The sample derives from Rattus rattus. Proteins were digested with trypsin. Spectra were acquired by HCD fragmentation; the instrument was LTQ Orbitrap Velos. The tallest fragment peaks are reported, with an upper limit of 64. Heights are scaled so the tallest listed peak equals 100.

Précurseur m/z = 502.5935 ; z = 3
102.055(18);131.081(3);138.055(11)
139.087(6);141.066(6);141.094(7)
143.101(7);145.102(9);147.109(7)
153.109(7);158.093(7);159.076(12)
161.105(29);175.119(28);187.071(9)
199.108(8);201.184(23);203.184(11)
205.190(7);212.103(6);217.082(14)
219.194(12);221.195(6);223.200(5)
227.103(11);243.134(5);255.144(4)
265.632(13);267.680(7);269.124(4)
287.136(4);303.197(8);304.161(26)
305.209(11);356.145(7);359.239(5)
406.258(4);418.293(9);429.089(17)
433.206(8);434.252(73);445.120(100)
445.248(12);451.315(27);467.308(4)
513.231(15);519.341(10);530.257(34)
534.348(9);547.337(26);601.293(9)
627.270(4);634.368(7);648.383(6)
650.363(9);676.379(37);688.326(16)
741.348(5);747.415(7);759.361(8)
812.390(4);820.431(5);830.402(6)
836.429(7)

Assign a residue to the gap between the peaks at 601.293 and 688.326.
The two peaks differ by 87.033; this matches serine (S), residue mass 87.032.

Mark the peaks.
102.055 [immonium E]; 131.081 [int AS-CO]; 141.066 [int AS-H2O]; 158.093 [y1-NH3]; 159.076 [int AS]; 175.119 [y1]; 199.108 [int PE-CO]; 227.103 [int PE]; 243.134 [int LE]; 265.632 [y4^2+]; 287.136 [y2-NH3]; 304.161 [y2]; 305.209 [cleaved tag]; 356.145 [int PEE]; 406.258 [a1]; 433.206 [y3]; 434.252 [b1]; 513.231 [y4-NH3]; 519.341 [a2]; 530.257 [y4]; 547.337 [b2]; 601.293 [y5]; 648.383 [a3]; 676.379 [b3]; 688.326 [y6]; 741.348 [y7-H2O]; 747.415 [b4]; 759.361 [y7]; 812.390 [y8-H2O]; 830.402 [y8]

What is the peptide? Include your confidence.
1. [+304.2054]-ELEAASAPEER, 0.99

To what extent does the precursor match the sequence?
Expected m/z 502.5965; deviation -5.9 ppm.

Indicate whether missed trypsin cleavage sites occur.
No, none.

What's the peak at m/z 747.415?
The ion observed at m/z 747.415 is b4. It represents the first 4 residues (ELEA), charge 1+.